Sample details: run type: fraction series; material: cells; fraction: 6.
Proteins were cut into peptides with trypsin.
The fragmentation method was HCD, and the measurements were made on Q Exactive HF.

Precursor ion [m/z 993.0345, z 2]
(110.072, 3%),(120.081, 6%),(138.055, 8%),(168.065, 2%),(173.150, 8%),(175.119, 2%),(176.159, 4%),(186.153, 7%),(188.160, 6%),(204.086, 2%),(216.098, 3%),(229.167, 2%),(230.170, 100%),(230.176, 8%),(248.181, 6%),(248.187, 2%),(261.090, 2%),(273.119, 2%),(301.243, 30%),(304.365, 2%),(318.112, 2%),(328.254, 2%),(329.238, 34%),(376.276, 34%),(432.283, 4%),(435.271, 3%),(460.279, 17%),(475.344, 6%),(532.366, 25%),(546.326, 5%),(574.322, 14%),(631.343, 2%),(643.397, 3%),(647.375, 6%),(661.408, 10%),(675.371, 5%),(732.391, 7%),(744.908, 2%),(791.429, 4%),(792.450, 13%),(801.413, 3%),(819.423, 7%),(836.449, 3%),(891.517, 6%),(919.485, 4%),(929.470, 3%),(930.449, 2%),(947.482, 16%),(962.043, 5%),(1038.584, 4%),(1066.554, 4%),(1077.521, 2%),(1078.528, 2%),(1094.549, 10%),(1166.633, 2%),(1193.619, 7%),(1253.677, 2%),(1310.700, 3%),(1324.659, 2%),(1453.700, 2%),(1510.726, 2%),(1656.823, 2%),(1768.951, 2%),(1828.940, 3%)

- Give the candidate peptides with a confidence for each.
  [TMT6plex]-VMNTGSQFVMEGVK[TMT6plex]
Conf.: confident

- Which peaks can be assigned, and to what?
  whole tag 230.170
y1+ 376.276
b1+ 329.238
a1+ 301.243
y3+ 532.366
b2+ 460.279
b7+ 947.482
b3+ 574.322
y5+ 792.450
b8+ 1094.549
y4+ 661.408
b9+ 1193.619
b6+ 819.423
b5+ 732.391
y2+ 475.344
a4+ 647.375
immonium F 120.081
y6+ 891.517
a3+ 546.326
b4+ 675.371
y7+ 1038.584
a2+ 432.283
a6+ 791.429
a7+ 919.485
a8+ 1066.554
b7-H2O+ 929.470
y10+ 1310.700
y4-H2O+ 643.397
b6-H2O+ 801.413
int. NT 216.098
b11+ 1453.700
b10+ 1324.659
y13+ 1656.823
b8-NH3+ isotope 1078.528
b8-NH3+ 1077.521
int. NTG 273.119
y9+ 1253.677
b12+ 1510.726
b7-NH3+ 930.449
int. MEG 318.112
int. ME 261.090

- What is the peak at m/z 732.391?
  m/z 732.391 is identified as b5+, representing the first 5 residues (VMNTG), charge 1+.

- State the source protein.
  Sec1 family domain-containing protein 1 (SCFD1, Q8WVM8), residues 523 to 536.

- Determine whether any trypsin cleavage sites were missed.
  Missed sites: 0.